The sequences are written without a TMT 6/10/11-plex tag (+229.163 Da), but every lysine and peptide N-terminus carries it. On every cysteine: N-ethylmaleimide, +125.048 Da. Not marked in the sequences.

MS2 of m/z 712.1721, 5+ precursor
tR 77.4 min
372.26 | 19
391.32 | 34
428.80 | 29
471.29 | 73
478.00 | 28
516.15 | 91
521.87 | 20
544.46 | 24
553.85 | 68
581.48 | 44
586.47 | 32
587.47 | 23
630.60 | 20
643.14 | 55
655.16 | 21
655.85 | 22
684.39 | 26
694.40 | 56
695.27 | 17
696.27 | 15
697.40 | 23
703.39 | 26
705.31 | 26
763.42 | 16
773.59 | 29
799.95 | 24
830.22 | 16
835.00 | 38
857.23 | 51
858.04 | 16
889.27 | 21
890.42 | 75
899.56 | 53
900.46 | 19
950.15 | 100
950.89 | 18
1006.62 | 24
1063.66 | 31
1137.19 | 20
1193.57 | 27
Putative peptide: KGNFHEIFNLTENERPLAVCENGWR, probability 0.99
Modifications: only the fixed ones
Precursor mass error: +4.3 ppm
Backbone bonds with an ion: 10 of 24
Organism: Mus musculus
Observed mass: 3555.824 Da
Residues the ladder does not order: K1-H5, N13-A18, C20-R25
Matched peaks:
372.26 | 19 (?)
391.32 | 34 (?)
428.80 | 29 (?)
471.29 | 73 (?)
478.00 | 28 (?)
516.15 | 91 (?)
521.87 | 20 (b5 2+)
544.46 | 24 (?)
553.85 | 68 (?)
581.48 | 44 (?)
586.47 | 32 (b6 2+)
587.47 | 23 (?)
630.60 | 20 (b12 3+)
643.14 | 55 (b7 2+)
655.16 | 21 (?)
655.85 | 22 (?)
684.39 | 26 (?)
694.40 | 56 (?)
695.27 | 17 (?)
696.27 | 15 (?)
697.40 | 23 (?)
703.39 | 26 (?)
705.31 | 26 (?)
763.42 | 16 (?)
773.59 | 29 (b9 2+)
799.95 | 24 (?)
830.22 | 16 (b10 2+)
835.00 | 38 (y13 2+)
857.23 | 51 (b18 3+)
858.04 | 16 (?)
889.27 | 21 (y6)
890.42 | 75 (b19 3+ or y14-H2O 2+)
899.56 | 53 (y14 2+)
900.46 | 19 (?)
950.15 | 100 (y15 2+)
950.89 | 18 (?)
1006.62 | 24 (y16 2+)
1063.66 | 31 (y17 2+)
1137.19 | 20 (y18 2+)
1193.57 | 27 (y19 2+ or b16 2+)

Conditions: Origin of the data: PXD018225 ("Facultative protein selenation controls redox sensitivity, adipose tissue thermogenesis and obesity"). The biological source of the sample is Mus musculus. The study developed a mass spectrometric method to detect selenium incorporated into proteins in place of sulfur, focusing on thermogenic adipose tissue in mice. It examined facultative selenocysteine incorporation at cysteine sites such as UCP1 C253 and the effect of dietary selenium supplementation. Protease for the digest: trypsin. Fragment spectra were generated by CID and measured on LTQ Orbitrap Velos. The fragment scans are low resolution (about ±0.5 m/z).